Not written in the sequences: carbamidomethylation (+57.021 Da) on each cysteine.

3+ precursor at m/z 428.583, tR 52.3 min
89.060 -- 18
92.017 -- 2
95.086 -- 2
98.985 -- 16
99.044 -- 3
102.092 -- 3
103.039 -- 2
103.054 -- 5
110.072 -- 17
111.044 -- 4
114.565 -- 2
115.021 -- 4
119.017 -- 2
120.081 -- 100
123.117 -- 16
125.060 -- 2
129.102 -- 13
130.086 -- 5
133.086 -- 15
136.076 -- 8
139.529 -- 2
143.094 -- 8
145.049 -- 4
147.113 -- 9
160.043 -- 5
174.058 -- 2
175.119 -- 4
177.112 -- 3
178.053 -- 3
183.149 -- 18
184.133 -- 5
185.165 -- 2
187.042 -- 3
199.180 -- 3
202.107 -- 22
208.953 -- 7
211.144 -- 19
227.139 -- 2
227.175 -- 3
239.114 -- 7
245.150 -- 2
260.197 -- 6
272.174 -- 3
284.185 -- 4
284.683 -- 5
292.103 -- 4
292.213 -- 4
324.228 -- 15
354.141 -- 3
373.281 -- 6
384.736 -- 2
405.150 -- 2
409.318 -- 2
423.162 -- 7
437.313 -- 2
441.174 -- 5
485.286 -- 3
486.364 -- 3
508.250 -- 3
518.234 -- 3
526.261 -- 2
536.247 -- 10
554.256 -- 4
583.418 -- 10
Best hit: HTDSLFPILLK, probability 0.99
Modifications: none; Backbone bonds with an ion: 9 of 10
Peak labels:
110.07 → imm. H
120.08 → imm. F
129.10 → y1-H2O
130.09 → y1-NH3
147.11 → y1
183.15 → internal PI-CO
199.18 → internal IL-CO
211.14 → internal PI
227.18 → internal IL
239.11 → b2
260.20 → y2
292.21 → y5++
324.23 → internal PIL
354.14 → b3
373.28 → y3
423.16 → b4-H2O
437.31 → internal PILL
441.17 → b4
486.36 → y4
526.26 → a5
536.25 → b5-H2O
554.26 → b5
583.42 → y5

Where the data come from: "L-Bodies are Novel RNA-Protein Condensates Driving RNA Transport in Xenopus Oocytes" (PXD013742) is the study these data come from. The biological material was derived from Xenopus laevis. Conditions of this sample: material: oocyte lysate, cross-linked, size-exclusion void-volume fractions; time: stage II oocyte. Digested with trypsin. Spectrometer: Q Exactive.